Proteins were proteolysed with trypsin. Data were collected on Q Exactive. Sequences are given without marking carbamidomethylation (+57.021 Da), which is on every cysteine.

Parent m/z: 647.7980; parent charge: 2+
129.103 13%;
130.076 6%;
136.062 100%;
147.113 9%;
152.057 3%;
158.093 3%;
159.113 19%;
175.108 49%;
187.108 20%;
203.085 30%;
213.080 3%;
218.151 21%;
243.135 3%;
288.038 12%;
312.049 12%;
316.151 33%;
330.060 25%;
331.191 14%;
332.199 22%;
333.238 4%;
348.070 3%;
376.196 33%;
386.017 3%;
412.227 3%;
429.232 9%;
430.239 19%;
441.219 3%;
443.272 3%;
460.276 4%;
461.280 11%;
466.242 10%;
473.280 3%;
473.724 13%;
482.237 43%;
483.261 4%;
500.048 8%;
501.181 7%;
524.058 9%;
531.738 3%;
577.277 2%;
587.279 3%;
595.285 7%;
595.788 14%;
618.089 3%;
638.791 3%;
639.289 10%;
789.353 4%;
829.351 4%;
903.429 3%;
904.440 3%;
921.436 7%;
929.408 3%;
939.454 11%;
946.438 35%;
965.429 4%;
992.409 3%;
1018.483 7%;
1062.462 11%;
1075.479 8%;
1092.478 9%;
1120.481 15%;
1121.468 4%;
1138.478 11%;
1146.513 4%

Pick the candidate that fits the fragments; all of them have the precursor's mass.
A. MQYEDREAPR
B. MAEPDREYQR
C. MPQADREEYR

B, namely MAEPDREYQR. b and y ions that find a matching peak: 1 for A, 8 for B and 1 for C.

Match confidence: very strong, 99%
Marked peaks:
| m/z | ion |
|---|---|
| 466.242 | y3+ |
| 595.285 | y4+ |
| 376.196 | y5++ |
| 482.237 | y7++ |
| 203.085 | b2+ |
| 829.351 | b7+ |
| 992.409 | b8+ |
| 1120.481 | b9+ |
| 158.093 | y1-NH3+ |
| 577.277 | y4-H2O+ |
| 946.438 | y7-NH3+ |
| 473.724 | y7-NH3++ |
| 1075.479 | y8-NH3+ |
| 1146.513 | y9-NH3+ |
| 1092.478 | a9+ |
| 638.791 | p-H2O++ |
| 639.289 | p-NH3++ |
| 789.353 | internal PDREYQ |